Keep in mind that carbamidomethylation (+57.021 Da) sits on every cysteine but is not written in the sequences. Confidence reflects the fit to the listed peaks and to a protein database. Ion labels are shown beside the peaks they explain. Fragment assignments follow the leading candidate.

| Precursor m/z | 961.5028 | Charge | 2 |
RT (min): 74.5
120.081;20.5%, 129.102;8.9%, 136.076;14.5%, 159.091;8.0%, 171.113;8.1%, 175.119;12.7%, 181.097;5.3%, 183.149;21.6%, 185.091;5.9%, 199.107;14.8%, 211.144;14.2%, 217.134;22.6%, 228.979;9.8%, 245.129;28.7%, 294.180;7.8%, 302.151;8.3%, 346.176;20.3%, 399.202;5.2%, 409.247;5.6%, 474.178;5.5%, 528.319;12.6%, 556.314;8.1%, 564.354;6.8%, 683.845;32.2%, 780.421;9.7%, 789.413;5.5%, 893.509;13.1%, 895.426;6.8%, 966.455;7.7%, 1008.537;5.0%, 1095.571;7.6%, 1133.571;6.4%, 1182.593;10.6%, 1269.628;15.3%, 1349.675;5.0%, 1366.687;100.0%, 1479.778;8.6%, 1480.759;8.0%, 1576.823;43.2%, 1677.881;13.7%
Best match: unknown

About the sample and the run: Recorded for this sample: organism: Metallosphaera javensis and Candidatus Micrarchaeota ARM-1; material: whole cells; treatment: co-culture with symbiont ARM-1. Proteins were subjected to digestion with trypsin. Mass spectrometer Orbitrap Exploris 480, fragmentation HCD.